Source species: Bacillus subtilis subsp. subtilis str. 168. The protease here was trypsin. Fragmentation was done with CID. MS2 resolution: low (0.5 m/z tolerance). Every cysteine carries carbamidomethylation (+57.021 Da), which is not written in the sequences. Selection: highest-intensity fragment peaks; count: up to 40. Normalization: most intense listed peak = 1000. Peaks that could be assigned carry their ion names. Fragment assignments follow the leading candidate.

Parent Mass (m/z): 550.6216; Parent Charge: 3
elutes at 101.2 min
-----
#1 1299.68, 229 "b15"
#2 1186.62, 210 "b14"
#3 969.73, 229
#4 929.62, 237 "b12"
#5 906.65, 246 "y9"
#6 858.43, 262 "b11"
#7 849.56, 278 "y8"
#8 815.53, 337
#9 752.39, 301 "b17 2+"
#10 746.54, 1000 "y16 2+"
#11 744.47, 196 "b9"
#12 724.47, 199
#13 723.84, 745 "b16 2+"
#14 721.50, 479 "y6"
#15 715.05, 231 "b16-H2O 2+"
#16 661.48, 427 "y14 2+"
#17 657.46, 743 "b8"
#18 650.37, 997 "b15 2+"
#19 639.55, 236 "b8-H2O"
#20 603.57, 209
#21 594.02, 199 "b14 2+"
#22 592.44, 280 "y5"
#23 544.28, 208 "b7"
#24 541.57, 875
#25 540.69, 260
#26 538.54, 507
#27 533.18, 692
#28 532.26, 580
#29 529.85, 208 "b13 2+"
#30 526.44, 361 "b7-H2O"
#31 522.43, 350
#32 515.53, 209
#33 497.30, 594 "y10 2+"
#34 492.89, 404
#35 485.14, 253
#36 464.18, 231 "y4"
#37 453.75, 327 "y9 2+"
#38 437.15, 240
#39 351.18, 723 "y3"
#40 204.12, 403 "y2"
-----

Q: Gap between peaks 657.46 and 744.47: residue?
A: Peak-to-peak difference 87.01; matches serine (S), residue mass 87.03.

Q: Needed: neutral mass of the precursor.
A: 1648.843 Da, the result of (m/z minus 1.00728) times 3.

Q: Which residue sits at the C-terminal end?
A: Lysine, K.

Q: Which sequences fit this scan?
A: SAGLSGAISGGAEQLFGK 99%

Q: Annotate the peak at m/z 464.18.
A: m/z 464.18 is labelled y4, which refers to the last 4 residues (LFGK), charge 1+.

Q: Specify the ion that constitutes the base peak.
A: That peak, m/z 746.54, is y16 2+: the last 16 residues (GLSGAISGGAEQLFGK), charge 2+.

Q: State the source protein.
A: Probable protein-export membrane protein SecG (secG, O32233), residues 27 to 44.